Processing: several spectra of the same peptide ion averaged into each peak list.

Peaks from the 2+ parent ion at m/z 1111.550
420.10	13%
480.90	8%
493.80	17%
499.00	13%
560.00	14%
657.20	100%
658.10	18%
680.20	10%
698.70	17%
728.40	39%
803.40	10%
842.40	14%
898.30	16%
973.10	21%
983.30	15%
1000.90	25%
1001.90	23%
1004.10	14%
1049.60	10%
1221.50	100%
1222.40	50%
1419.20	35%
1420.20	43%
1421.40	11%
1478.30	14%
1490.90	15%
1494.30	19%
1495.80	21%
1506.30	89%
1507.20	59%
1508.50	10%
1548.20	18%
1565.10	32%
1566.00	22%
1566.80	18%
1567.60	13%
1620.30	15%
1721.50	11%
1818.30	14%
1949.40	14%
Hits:
#1 SQGGGESISPTPPEGLAPGVEAGK - 0.90
Mods: none
Protein: Active breakpoint cluster region-related protein (Abr, A0A0G2JTR4)
Location: 64-87
Species: Rattus norvegicus
Order not fixed by the main ion series: S1-Q2, G3-S9, P10-T11, P12-E14, G15-L16, P18-K24
Peak labels:
420.10	13% unassigned
480.90	8% unassigned
493.80	17% unassigned
499.00	13% b_6-NH3+
560.00	14% unassigned
657.20	100% y_7+
658.10	18% y_7+ M+1
680.20	10% unassigned
698.70	17% unassigned
728.40	39% y_8+
803.40	10% b_9+
842.40	14% unassigned
898.30	16% y_10+
973.10	21% unassigned
983.30	15% b_11-H2O+
1000.90	25% unassigned
1001.90	23% unassigned
1004.10	14% y_22++
1049.60	10% unassigned
1221.50	100% y_13+
1222.40	50% y_13+ M+1
1419.20	35% unassigned
1420.20	43% y_15+
1421.40	11% unassigned
1478.30	14% unassigned
1490.90	15% unassigned
1494.30	19% unassigned
1495.80	21% unassigned
1506.30	89% unassigned
1507.20	59% unassigned
1508.50	10% unassigned
1548.20	18% unassigned
1565.10	32% unassigned
1566.00	22% unassigned
1566.80	18% unassigned
1567.60	13% unassigned
1620.30	15% unassigned
1721.50	11% unassigned
1818.30	14% unassigned
1949.40	14% unassigned

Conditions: The sample was prepared from Rattus norvegicus. Fragmentation mode: CID. Low-resolution MS/MS; allow 0.5 m/z on fragment masses.